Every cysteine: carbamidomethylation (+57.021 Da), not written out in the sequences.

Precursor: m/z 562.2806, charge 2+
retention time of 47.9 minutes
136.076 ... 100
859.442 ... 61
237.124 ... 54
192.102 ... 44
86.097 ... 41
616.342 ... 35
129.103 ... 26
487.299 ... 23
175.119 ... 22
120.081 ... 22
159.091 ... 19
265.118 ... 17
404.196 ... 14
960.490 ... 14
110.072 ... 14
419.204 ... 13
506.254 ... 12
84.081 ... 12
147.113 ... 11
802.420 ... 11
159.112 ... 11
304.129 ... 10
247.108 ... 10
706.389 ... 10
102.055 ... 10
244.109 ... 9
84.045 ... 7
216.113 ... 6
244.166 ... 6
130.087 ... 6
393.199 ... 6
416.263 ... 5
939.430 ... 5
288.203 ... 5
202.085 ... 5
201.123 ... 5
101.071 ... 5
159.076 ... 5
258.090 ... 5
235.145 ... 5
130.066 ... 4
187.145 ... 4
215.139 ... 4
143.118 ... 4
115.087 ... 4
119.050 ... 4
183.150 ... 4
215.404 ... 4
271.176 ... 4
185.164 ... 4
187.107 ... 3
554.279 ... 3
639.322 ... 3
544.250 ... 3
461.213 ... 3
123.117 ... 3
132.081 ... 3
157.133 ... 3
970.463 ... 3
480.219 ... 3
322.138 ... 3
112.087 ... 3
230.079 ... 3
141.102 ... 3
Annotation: y1 (175.119); y2 (288.203); y3 (416.263); y4 (487.299); y5 (616.342); y6 (802.420); y7 (859.442); y8 (960.490); b2 (265.118); b3 (322.138); y2-NH3 (271.176); y6-NH3^2+ (393.199); b2-H2O (247.108); b3-H2O (304.129); a2 (237.124); int TG (159.076); int GW-CO (216.113); int GW (244.109); immonium E-H2O (84.045); immonium L/I (86.097); immonium Q (101.071); immonium E (102.055); immonium R-NH3 (112.087); immonium Y (136.076); immonium W (159.091)
Ranking: {"YTGWEAQIR": "99%"}
Calculated mass: 1122.5458 Da; Intensity explained: 62%; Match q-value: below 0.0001; Source protein: Uncharacterized protein (Esi_0000_0489, D8LBJ5); Position in protein: 32-40; Taxon: Ectocarpus siliculosus; Stretches of unproven order: none

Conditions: The sample was sourced from Ectocarpus siliculosus. Cleavage enzyme: trypsin. Run on Q Exactive HF-X, fragmented with HCD.